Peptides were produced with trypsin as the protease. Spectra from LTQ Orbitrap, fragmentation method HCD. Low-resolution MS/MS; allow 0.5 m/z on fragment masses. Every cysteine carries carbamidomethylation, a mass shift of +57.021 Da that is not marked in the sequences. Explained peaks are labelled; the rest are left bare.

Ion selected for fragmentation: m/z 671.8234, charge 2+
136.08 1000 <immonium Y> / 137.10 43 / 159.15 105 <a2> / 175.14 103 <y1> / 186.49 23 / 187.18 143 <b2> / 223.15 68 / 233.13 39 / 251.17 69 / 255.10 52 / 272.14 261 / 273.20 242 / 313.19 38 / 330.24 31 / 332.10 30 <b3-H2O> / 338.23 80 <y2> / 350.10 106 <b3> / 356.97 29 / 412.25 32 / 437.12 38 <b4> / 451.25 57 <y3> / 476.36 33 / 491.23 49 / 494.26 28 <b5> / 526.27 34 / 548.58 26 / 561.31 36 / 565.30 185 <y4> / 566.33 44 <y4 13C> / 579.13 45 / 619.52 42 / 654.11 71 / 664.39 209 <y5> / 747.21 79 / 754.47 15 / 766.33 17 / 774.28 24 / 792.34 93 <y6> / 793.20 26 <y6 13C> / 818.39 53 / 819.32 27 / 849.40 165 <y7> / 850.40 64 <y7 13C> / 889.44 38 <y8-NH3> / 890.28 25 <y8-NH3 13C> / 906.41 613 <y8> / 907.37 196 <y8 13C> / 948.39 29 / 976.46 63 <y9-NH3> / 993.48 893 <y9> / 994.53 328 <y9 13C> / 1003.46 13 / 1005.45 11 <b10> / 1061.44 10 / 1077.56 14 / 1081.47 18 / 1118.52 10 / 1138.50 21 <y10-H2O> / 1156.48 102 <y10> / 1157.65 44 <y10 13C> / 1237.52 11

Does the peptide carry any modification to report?
Nope.

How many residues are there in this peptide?
The peptide is 12 residues long.

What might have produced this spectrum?
DAYSGGQVNLYR
Confidence: very strong, 99%

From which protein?
Proteasome subunit beta (psmb5, Q6IQD0), residues 232 to 243.

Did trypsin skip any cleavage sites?
None.